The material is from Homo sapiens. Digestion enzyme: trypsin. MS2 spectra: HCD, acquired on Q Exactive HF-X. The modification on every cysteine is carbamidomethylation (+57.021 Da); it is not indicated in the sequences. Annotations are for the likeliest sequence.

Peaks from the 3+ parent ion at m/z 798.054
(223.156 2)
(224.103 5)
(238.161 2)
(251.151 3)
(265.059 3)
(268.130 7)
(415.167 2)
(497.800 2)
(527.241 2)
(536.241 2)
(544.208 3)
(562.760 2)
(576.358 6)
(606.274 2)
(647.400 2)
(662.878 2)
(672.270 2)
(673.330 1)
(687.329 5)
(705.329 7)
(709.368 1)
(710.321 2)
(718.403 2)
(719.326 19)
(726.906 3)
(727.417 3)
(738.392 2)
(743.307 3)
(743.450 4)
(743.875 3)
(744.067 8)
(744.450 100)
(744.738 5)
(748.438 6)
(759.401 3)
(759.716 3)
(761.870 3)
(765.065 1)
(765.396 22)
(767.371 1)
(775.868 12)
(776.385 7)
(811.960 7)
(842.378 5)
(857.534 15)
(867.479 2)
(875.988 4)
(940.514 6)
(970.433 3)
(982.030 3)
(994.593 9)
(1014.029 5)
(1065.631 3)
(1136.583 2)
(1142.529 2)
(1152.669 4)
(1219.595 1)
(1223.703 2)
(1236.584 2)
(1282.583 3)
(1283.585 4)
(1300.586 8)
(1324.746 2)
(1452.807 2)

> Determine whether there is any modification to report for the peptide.
Yes, modified as follows: phosphorylation on S1, oxidation on M4 and a heavy SILAC label on R23.

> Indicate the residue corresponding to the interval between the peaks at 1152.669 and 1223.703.
Here the gap is 71.034, a match for alanine (A) with its residue mass of 71.037.

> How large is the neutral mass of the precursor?
2391.140 Da, where the mass equals 3 times (m/z − 1.00728).

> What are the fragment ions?
- 238.161: y2 +GR[Label:13C(6)]
- 576.358: y6
- 647.400: y7 +A
- 744.450: y8 +P
- 857.534: y9 +L
- 994.593: y10 +H
- 497.800: y10++
- 1065.631: y11 +A
- 1152.669: y12 +S
- 1223.703: y13 +A
- 1324.746: y14 +T
- 662.878: y14++
- 1452.807: y15 +Q
- 726.906: y15++
- 811.960: y17++ +AV
- 875.988: y18++ +Q
- 940.514: y19++ +E
- 1014.029: y20++ +M[Oxidation]
- 265.059: b2 +S[Phospho]P
- 727.417: y8-NH3
- 867.479: y18-NH3++
- 982.030: y20-CH4SO++
- 268.130: b3-H3PO4
- 415.167: b4-H3PO4
- 544.208: b5-H3PO4
- 672.270: b6-H3PO4
- 743.307: b7-H3PO4
- 842.378: b8-H3PO4
- 970.433: b9-H3PO4
- 1142.529: b11-H3PO4
- 1300.586: b13-H3PO4
- 719.326: b14-H3PO4++
- 775.868: b15-H3PO4++
- 765.396: prec-H3PO4+++
- 223.156: int. HL-CO
- 251.151: int. HL

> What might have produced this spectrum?
S[Phospho]PTM[Oxidation]EQAVQTASAHLPAPAAVGR[Label:13C(6)]
Probability: 0.95

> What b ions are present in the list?
b2.

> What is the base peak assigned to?
m/z 744.450: y8, the last 8 residues (PAPAAVGR), charge 1+.

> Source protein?
Protein LSM14 homolog A (LSM14A, Q8ND56), residues 192 to 214.